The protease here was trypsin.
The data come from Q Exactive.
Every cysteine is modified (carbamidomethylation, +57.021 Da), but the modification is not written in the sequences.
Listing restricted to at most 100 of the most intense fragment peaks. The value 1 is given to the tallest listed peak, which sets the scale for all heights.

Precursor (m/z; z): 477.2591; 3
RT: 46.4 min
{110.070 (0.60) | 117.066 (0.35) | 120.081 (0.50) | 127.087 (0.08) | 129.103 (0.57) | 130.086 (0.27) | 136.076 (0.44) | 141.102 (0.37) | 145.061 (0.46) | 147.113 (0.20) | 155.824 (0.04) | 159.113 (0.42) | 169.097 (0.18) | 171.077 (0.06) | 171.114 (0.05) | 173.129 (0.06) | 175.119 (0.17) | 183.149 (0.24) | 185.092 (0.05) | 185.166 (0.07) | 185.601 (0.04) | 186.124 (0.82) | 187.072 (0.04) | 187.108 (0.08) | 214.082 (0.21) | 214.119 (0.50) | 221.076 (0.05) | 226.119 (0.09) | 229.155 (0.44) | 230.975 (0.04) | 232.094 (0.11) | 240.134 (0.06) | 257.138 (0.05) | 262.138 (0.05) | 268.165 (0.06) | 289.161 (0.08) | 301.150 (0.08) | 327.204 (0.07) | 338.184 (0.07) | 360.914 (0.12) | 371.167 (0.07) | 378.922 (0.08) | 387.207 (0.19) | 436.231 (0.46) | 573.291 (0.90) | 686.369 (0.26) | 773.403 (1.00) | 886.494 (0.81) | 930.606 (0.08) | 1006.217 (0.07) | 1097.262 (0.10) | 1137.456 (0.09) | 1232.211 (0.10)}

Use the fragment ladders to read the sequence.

The precursor at m/z 477.2591 with charge 3+ has a neutral mass of 1428.755 Da.

With water plus a proton (19.018) as the starting point, the y ladder from the C-terminus reads:
y1 175.119: +156.101 = R
y2 289.161: +114.042 = N
y3 436.231: +147.070 = F
y4 573.291: +137.060 = H
y5 686.369: +113.078 = L/I
y6 773.403: +87.034 = S
y7 886.494: +113.091 = L/I
Final y -> MH+: 543.27 = an open gap

b ladder as read from the N-terminus, with a proton (1.007) as the base:
b2 145.061: +144.054 = a gap that may be G + S (this step gives no order)
b3 232.094: +87.033 = S

From b 232.094, y 886.494 and the neutral mass: 312.18 = an open gap

Together the steps give <gap 144.054>S<gap 312.18>LSLHFNR, with each open stretch written as its mass. Any L could be I.

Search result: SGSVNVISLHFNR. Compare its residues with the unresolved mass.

SG weighs 144.053, for the gap of 144.054.
VNV weighs 312.180, for the gap of 312.18.
The whole peptide comes to 1428.747 Da, against 1428.755 measured.

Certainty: 0.99
Assigned peaks: 175.119 -> y1 +R, 289.161 -> y2 +N, 436.231 -> y3 +F, 573.291 -> y4 +H, 686.369 -> y5 +L, 773.403 -> y6 +S, 387.207 -> y6^2, 886.494 -> y7 +I, 145.061 -> b2 +SG, 232.094 -> b3 +S, 214.082 -> b3-18, 117.066 -> a2, 159.113 -> internal-SV-28, 169.097 -> internal-SV-18, 186.124 -> internal-VN-28, 187.108 -> internal-SV, 214.119 -> internal-VN, 301.150 -> internal-SVN, 327.204 -> internal-NVI, 338.184 -> internal-SLH, 110.070 -> immonium H, 120.081 -> immonium F